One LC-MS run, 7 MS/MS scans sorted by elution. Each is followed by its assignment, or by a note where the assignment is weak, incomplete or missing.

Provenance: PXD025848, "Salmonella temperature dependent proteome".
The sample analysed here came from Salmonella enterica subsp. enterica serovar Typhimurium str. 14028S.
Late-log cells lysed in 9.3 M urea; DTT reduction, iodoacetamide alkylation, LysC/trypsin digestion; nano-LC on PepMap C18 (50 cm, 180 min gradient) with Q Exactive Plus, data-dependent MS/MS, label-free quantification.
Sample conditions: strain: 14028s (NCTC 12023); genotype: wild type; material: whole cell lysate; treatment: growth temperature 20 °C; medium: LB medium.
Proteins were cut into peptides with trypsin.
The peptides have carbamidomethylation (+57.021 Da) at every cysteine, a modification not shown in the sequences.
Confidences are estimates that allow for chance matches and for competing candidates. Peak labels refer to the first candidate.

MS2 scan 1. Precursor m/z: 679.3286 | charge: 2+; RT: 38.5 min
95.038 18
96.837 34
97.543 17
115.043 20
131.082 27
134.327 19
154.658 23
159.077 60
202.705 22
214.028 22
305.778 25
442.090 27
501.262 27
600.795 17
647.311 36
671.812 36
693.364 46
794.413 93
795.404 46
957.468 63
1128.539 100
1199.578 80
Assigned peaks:
ion	m/z
y9	1128.539
y6	794.413
y10	1199.578
y7	957.468
b2	159.077
y5	693.364
a2	131.082
Peptide: SAAGNYTFNERK
Reliability: 0.90
Error: +0.3 ppm

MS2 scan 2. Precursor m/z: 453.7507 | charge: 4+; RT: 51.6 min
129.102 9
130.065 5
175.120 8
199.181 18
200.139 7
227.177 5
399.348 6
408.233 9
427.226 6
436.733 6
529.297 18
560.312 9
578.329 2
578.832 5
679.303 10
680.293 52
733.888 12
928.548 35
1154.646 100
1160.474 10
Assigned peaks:
ion	m/z
y9	1154.646
y7	928.548
b5	529.297
y6^2	408.233
y1	175.120
Peptide: LSKEAEPEIYHAIRR
Reliability: 0.90
Error: +2.6 ppm

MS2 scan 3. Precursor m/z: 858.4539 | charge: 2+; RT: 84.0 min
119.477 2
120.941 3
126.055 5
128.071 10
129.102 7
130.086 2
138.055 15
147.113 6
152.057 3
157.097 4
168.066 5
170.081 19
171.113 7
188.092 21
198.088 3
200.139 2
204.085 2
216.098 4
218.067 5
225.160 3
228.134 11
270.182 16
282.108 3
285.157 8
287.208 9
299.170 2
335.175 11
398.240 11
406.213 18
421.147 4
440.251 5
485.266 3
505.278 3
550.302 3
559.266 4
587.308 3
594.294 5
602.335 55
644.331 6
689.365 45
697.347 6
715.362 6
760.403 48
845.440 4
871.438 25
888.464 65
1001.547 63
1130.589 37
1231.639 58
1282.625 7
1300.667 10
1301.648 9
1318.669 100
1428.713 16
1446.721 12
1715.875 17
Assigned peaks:
ion	m/z
y13	1318.669
y9	888.464
y10	1001.547
y12	1231.639
y6	602.335
y8	760.403
y7	689.365
y11	1130.589
y9-NH3	871.438
y4	406.213
y14-H2O	1428.713
b3	270.182
y14	1446.721
y3	335.175
b4	398.240
int(VQ)	228.134
y13-H2O	1300.667
y13-NH3	1301.648
int(GVQ)	285.157
y1-H2O	129.102
b2	171.113
b7-H2O	697.347
b7	715.362
y1	147.113
int(GV)	157.097
int(QS)	216.098
y5	505.278
int(QS-H2O)	198.088
y1-NH3	130.086
int(VQ-CO)	200.139
Peptide: LGVQSTEIQASPVAGMK
Reliability: 0.99
Error: +0.5 ppm

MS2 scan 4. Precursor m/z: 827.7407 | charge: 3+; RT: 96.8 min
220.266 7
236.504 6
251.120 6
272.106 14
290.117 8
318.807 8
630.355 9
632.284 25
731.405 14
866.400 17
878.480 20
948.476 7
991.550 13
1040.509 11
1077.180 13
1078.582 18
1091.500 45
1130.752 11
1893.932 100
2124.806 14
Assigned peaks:
ion	m/z
y18	1893.932
y10	1091.500
y6	632.284
y8	866.400
b3-H2O	272.106
b3	290.117
Peptide: ASMINAPLSSASFLPQPHPGNCGK
Reliability: 0.60

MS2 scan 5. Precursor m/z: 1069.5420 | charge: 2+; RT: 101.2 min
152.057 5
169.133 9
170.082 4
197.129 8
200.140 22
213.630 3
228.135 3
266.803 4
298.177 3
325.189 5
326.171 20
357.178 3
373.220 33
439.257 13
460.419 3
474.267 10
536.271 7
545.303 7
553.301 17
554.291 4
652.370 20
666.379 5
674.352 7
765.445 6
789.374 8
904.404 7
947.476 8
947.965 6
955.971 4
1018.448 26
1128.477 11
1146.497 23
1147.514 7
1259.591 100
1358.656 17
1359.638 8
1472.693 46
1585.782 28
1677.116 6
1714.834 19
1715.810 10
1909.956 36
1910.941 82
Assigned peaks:
ion	m/z
y11	1259.591
y17	1910.941
y13	1472.693
y3	373.220
y14	1585.782
y9	1018.448
y10	1146.497
a2	200.140
int(PVE)	326.171
int(PVELNV)	652.370
y15	1714.834
b5	553.301
y12	1358.656
int(IPVE)	439.257
y10-H2O	1128.477
y4	474.267
int(PV-CO)	169.133
y17-NH3^2	947.476
int(PV)	197.129
y7	789.374
y6	674.352
y5	545.303
y8	904.404
b5-NH3	536.271
b6	666.379
b3	325.189
y17^2	955.971
b2	228.135
int(ELN)	357.178
Peptide: NIPVELNVLQNDDEATPTR
Reliability: 0.99
Error: +2.0 ppm

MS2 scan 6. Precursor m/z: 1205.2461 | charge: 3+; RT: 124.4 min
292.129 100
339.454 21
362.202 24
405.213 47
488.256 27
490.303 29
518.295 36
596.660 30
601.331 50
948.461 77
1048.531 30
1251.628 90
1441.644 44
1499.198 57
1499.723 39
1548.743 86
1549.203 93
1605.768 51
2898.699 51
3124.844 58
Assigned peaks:
ion	m/z
b3	292.129
y12	1251.628
y29^2	1548.743
y9	948.461
b6-H2O	601.331
b4	405.213
y27^2	1441.644
y14	1499.723
b5	518.295
a5	490.303
Peptide: SGFLLTLTDDEGDVHELGTNTFGFVSAQSADEIK
Reliability: 0.60

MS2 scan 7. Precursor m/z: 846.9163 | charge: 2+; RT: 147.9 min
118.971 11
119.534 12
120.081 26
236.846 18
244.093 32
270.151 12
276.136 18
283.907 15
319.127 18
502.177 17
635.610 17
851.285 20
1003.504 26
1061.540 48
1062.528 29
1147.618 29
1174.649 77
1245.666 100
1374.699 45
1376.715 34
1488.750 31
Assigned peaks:
ion	m/z
b10	1245.666
b9	1174.649
b8	1061.540
b11	1374.699
int(EN)	244.093
b12	1488.750
immonium F	120.081
y3	319.127
int(FQ)	276.136
y5-NH3	502.177
Peptide: [-17.0265]-QIFQYLRELAENEG
Reliability: 0.90
Error: +1.5 ppm